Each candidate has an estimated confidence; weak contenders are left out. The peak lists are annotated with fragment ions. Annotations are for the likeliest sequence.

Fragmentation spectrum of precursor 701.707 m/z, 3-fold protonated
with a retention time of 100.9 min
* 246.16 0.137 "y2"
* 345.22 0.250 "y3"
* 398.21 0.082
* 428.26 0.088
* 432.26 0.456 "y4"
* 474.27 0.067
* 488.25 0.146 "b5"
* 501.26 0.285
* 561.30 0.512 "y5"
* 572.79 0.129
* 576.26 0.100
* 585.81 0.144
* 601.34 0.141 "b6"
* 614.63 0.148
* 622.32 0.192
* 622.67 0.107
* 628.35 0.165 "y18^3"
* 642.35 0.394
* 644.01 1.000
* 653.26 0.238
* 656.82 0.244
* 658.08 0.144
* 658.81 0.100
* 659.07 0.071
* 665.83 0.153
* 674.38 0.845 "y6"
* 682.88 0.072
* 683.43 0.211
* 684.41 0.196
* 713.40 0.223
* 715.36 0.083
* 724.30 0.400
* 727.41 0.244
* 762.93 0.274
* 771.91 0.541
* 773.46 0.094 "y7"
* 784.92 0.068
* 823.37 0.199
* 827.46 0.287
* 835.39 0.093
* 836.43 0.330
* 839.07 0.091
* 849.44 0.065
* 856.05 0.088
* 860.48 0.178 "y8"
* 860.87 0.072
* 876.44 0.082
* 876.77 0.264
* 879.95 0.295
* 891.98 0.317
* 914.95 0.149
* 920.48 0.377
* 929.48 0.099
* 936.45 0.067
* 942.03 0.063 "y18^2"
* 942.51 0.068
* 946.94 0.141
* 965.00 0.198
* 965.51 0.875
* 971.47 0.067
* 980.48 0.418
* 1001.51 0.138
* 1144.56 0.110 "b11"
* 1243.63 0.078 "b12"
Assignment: GYPAVINNSEVVSVIESVAR (confidence 99%)
Formula: C92H151N25O31; Monoisotopic mass: 2102.1008 Da; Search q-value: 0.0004

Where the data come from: For digestion, trypsin was used. MS2 spectra: CID, acquired on LTQ Orbitrap Velos.